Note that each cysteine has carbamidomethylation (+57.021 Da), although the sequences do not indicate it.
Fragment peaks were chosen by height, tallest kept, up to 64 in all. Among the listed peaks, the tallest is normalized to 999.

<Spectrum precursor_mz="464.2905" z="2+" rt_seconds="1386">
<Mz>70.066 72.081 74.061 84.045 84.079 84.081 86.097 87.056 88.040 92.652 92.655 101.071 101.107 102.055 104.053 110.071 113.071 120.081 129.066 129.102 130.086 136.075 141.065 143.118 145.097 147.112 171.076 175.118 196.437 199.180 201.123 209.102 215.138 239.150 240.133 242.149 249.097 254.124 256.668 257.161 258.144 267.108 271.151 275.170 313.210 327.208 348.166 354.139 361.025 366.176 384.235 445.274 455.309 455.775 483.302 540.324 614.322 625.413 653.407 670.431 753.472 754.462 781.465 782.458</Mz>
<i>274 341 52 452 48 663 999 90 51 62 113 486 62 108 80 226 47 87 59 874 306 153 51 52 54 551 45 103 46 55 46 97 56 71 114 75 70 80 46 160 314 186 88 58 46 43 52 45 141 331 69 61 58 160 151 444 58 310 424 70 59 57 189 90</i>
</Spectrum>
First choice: NRLVGLQK (confidence 0.98)
Modified residues: none
Chemical formula: C40H74N14O11
Explained intensity: 69%
Bonds covered: 6 of 7
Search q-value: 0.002
Organism: Sparus aurata
Observed mass: 926.566 Da
Assigned peaks: immonium L/I (86.097), y1-H2O (129.102), immonium K-NH3 (84.081), y1 (147.112), immonium Q (101.071), immonium Q-NH3 (84.045), b5 (540.324), b6 (653.407), immonium V (72.081), y2-NH3 (258.144), a6 (625.413), y1-NH3 (130.086), b7 (781.465), y2-H2O (257.161), precursor-NH3^2+ (455.775), b4 (483.302), a1 (87.056), b2 (271.151), b2-NH3 (254.124), int(LQ) (242.149), b3 (384.235), immonium K (101.107), y4 (445.274), a7 (753.472), a4 (455.309), y2 (275.170), b6^2+ (327.208)

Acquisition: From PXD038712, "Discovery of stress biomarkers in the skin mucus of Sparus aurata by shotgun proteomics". Taxon: Sparus aurata. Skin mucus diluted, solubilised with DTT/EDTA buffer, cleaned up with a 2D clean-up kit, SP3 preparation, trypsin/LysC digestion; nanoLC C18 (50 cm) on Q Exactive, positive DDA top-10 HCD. Experimental condition: material: skin mucus; treatment: hypoxia. Cleaved with trypsin. Tandem mass spectra were obtained on Q Exactive.